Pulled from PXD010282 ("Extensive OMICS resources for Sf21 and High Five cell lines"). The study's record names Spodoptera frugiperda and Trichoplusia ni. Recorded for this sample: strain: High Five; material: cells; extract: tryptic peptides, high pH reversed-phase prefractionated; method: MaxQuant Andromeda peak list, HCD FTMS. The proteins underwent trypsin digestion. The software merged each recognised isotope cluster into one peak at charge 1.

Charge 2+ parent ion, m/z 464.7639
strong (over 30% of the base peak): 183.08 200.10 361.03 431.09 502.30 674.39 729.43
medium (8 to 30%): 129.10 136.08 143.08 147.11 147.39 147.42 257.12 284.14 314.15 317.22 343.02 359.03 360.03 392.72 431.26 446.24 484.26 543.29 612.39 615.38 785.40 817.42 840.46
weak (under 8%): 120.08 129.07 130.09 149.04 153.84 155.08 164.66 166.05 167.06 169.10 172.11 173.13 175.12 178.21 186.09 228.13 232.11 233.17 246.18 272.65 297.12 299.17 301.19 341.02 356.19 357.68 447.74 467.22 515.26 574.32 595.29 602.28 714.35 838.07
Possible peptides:
  AQNLANAVK | 99%
Mods: none; Elemental formula: C39H69N13O13; Mass error: -0.6 ppm; Matched intensity: 40%; Bond coverage: 7 of 8; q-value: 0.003; Species: Trichoplusia ni; Residues the ladder does not order: A1-Q2
Peak labels: y1-H2O 129.10, y1-NH3 130.09, y1 147.11, a2 172.11, b2-NH3 183.08, b2 200.10, y2 246.18, ANA internal 257.12, b3-NH3 297.12, NLA internal 299.17, b3 314.15, y3 317.22, QNL internal 356.19, y4 431.26, y5 502.30, b6-NH3 595.29, y6 615.38, y7 729.43, y8-NH3 840.46